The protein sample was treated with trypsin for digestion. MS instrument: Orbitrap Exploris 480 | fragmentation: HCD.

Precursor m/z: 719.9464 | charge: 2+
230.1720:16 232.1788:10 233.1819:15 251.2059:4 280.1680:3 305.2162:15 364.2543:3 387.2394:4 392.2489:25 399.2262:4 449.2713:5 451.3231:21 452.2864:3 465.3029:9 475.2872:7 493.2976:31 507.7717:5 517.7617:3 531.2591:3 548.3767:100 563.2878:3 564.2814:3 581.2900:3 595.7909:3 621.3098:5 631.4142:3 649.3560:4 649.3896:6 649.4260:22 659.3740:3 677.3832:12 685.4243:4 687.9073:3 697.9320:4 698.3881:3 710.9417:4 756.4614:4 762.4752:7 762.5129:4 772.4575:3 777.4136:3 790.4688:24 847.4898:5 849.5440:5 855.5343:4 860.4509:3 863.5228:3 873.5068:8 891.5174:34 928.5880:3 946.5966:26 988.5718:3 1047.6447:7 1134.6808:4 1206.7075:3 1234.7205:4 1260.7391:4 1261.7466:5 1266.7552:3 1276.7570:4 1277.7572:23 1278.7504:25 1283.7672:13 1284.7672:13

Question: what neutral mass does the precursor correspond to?
Applying (m/z − 1.00728) × 2 yields 1437.878 Da.

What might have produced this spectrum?
#1 (+304.21)-STPSLTPK(+304.21) (confidence 99%)

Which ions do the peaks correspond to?
548.3767 y2, 891.5174 b6, 493.2976 b2, 946.5966 y6, 392.2489 b1, 790.4688 b5, 649.4260 y3, 451.3231 y1, 305.2162 whole tag, 677.3832 b4, 465.3029 a2, 873.5068 b6-H2O, 762.4752 a5, 1047.6447 y7, 475.2872 b2-H2O, 649.3896 a4, 849.5440 y5, 710.9417 parent-H2O²⁺, 399.2262 internal-TPSL, 762.5129 y4, 928.5880 y6-H2O, 863.5228 a6, 659.3740 b4-H2O, 988.5718 b7, 772.4575 b5-H2O, 364.2543 a1, 631.4142 y3-H2O

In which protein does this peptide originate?
Cytoplasmic polyadenylation element-binding protein 2 (Cpeb2, Q812E0), residues 115 to 122.

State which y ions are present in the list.
y1, y2, y3, y4, y5, y6 and y7.